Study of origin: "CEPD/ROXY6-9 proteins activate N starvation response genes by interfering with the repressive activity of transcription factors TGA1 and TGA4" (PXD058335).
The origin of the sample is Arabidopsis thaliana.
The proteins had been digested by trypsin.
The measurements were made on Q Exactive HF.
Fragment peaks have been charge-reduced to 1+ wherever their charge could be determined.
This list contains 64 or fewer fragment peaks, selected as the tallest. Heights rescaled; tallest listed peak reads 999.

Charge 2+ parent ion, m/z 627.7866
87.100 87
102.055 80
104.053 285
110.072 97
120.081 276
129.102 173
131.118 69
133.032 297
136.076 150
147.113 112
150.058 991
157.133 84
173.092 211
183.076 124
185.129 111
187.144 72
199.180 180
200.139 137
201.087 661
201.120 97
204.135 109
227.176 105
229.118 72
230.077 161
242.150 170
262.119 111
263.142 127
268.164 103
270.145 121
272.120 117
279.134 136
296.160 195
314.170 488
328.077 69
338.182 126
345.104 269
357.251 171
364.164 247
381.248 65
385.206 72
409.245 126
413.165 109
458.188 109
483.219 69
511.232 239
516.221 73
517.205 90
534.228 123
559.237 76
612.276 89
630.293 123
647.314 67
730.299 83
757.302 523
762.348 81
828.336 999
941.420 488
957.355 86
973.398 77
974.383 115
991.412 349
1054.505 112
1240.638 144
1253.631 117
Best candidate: EALLAMDFC[+57.0215]GK
Chance of being right: 0.90
Interpreted peaks: 102.055: a1, 104.053: Imm-M, 120.081: Imm-F, 129.102: y1-H2O, 147.113: y1, 157.133: AL-CO internal, 173.092: a2, 183.076: b2-H2O, 185.129: AL internal, 199.180: LL-CO internal, 201.087: b2, 204.135: y2, 227.176: LL internal, 296.160: b3-H2O, 314.170: b3, 364.164: y3, 409.245: b4-H2O, 511.232: y4, 757.302: y6, 828.336: y7, 941.420: y8, 1054.505: y9